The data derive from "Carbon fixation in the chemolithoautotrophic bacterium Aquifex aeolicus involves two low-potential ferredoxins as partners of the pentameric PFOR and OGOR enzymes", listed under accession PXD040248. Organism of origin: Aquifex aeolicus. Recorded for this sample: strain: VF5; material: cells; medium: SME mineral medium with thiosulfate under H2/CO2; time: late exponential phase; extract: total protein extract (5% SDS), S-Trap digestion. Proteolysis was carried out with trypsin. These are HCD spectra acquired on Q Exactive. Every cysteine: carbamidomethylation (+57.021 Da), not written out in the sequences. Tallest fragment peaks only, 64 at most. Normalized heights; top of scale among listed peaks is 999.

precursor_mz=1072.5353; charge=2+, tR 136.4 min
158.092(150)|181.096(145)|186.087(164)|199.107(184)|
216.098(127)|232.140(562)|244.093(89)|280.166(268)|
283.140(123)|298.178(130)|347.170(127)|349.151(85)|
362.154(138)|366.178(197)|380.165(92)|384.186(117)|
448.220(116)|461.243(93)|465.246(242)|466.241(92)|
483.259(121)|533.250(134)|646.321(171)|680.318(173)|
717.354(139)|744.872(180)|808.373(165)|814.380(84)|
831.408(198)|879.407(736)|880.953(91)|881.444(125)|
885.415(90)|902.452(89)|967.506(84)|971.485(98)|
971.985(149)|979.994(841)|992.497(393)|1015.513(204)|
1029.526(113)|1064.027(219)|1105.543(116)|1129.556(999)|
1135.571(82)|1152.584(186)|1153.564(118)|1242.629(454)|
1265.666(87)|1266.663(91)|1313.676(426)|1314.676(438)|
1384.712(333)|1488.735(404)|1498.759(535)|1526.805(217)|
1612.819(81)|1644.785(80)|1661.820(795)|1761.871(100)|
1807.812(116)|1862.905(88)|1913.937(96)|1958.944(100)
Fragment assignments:
m/z 232.140: y2 +GR
m/z 347.170: y3 +D
m/z 533.250: y4 +W
m/z 680.318: y5 +F
m/z 808.373: y6 +Q
m/z 879.407: y7 +A
m/z 992.497: y8 +I
m/z 1129.556: y9 +H
m/z 1242.629: y10 +I
m/z 1313.676: y11 +A
m/z 1384.712: y12 +A
m/z 1498.759: y13 +N
m/z 1661.820: y14 +Y
m/z 880.953: y15^2 +V
m/z 979.994: y17^2 +PT
m/z 186.087: b2 +NA
m/z 283.140: b3 +P
m/z 384.186: b4 +T
m/z 483.259: b5 +V
m/z 646.321: b6 +Y
m/z 831.408: b8 +NA
m/z 902.452: b9 +A
m/z 1015.513: b10 +I
m/z 1152.584: b11 +H
m/z 1265.666: b12 +I
m/z 1644.785: y14-17
m/z 971.485: y17-17^2
m/z 366.178: b4-18
m/z 465.246: b5-18
m/z 814.380: b8-17
m/z 885.415: b9-17
m/z 1135.571: b11-17
m/z 158.092: a2
m/z 1064.027: parent-17^2
m/z 181.096: PT-18 internal
m/z 199.107: PT internal
m/z 280.166: PTV-18 internal
m/z 298.178: PTV internal
m/z 349.151: YNA internal
m/z 448.220: VYNA internal
m/z 461.243: PTVY internal
m/z 971.985: y17-17^2 iso1
m/z 1266.663: b12 iso1
m/z 1314.676: y11 iso1
Sequence: NAPTVYNAAIHIAQFWDGR, secure, 99%
Mods: none
Theoretical neutral mass: 2143.0599 Da
Error: -1.8 ppm
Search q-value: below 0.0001
Protein's organism: Aquifex aeolicus
Residues the ladder does not order: N1-A2, G18-R19